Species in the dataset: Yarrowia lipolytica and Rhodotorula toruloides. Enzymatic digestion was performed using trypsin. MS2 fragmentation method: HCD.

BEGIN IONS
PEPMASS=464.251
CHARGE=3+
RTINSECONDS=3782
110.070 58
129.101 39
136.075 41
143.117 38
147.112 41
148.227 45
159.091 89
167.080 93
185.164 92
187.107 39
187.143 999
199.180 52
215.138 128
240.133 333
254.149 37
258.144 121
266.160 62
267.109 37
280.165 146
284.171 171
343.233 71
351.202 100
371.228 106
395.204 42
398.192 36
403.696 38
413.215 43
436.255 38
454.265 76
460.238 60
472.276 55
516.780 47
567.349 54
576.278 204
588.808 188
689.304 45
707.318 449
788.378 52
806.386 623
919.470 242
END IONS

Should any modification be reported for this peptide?
No reportable modification.

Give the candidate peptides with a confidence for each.
TLGSLIVMYEHK
Assignment confidence: 99%

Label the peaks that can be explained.
110.070 -> imm H, 129.101 -> y1-H2O, 136.075 -> imm Y, 147.112 -> y1, 187.143 -> a2, 215.138 -> b2, 240.133 -> internal LGS-H2O, 254.149 -> b3-H2O, 258.144 -> internal LGS, 266.160 -> y2-H2O, 267.109 -> internal EH, 284.171 -> y2, 371.228 -> internal LGSL, 395.204 -> y3-H2O, 403.696 -> y6^2, 413.215 -> y3, 454.265 -> b5-H2O, 460.238 -> y7^2, 472.276 -> b5, 516.780 -> y8^2, 567.349 -> b6-H2O, 576.278 -> y4, 588.808 -> y10^2, 689.304 -> y5-H2O, 707.318 -> y5, 788.378 -> y6-H2O, 806.386 -> y6, 919.470 -> y7

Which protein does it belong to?
Glucose-6-phosphate isomerase (FGENESH: predicted gene_10.249, A0A0K3CQR7, Rhodotorula toruloides), residues 506 to 517; it is shared, with other genes numbering 3.

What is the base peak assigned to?
The m/z 187.143 peak is a2, meaning the first 2 residues (TL), charge 1+, minus CO.

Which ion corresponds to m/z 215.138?
Peak m/z 215.138 -> b2: the first 2 residues (TL), charge 1+.